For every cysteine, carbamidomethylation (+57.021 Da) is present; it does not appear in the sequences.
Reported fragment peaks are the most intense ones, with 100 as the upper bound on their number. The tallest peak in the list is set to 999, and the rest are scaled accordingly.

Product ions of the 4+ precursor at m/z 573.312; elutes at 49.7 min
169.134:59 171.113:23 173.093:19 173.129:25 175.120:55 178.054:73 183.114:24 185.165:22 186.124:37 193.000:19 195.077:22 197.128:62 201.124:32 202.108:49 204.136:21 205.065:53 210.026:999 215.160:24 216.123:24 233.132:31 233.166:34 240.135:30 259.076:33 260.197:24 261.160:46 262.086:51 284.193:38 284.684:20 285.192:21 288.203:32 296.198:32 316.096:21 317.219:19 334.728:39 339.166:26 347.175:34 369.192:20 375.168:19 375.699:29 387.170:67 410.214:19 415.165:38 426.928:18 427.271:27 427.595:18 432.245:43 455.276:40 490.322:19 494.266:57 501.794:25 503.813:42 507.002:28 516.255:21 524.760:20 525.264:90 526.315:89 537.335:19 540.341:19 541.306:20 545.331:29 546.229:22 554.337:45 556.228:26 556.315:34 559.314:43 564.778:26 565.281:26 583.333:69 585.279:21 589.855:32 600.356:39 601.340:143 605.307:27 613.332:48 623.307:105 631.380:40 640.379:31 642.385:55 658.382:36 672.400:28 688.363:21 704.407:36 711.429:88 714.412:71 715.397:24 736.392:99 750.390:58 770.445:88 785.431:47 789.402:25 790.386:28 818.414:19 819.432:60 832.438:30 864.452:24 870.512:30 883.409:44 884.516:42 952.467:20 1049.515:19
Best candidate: RANIAGKPVVTATQM(ox)LESM(ox)IK (confidence 99%)
Mods: oxidation on M15 and oxidation on M19
Molecular formula: C97H172N28O31S2
Calculated mass: 2289.2185 Da
Bond coverage: 14 of 20
Measured neutral mass: 2289.219 Da
Fragment annotation:
  260.197 y2
  455.276 b4
  494.266 y4
  503.813 b10++
  526.315 b5
  545.331 b11-H2O++
  554.337 b11++
  559.314 y5-CH4SO
  583.333 b6
  589.855 b12++
  623.307 y5
  631.380 b13-H2O++
  640.379 b13++
  688.363 y19+++
  704.407 b14++
  711.429 b7
  736.392 y6
  819.432 y7-CH4SO

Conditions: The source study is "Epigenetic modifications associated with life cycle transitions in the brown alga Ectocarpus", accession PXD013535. Sample from Ectocarpus siliculosus. The peptides result from digestion with trypsin. The measurements used Q Exactive HF-X as the mass spectrometer and HCD for fragmentation.